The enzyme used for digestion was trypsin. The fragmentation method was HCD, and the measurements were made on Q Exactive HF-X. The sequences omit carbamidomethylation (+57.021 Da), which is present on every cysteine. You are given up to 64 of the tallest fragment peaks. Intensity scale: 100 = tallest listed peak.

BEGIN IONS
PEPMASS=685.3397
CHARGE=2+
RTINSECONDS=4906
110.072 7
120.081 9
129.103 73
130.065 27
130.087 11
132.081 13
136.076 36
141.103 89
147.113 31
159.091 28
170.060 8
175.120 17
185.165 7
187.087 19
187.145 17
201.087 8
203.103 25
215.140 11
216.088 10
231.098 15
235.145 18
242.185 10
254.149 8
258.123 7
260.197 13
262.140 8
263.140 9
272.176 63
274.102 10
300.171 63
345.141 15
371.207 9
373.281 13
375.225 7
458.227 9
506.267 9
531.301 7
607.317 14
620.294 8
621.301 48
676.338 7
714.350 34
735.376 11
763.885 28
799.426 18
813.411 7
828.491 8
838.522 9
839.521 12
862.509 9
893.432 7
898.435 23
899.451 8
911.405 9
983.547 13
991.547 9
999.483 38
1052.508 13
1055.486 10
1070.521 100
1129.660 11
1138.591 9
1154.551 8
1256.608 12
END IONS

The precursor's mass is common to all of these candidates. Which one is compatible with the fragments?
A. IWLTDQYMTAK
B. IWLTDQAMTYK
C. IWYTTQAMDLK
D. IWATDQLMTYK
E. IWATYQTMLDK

Option E, IWATYQTMLDK.

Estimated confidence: 0.90
Fragment annotation: 129.103 -> y1-H2O | 130.087 -> y1-NH3 | 136.076 -> Y immonium | 147.113 -> y1 | 159.091 -> W immonium | 258.123 -> internal WA | 262.140 -> y2 | 272.176 -> a2 | 300.171 -> b2 | 371.207 -> b3 | 375.225 -> y3 | 506.267 -> y4 | 607.317 -> y5 | 620.294 -> y10-NH3(2+) | 676.338 -> parent-H2O(2+) | 735.376 -> y6 | 898.435 -> y7 | 999.483 -> y8 | 1052.508 -> y9-H2O | 1070.521 -> y9 | 1256.608 -> y10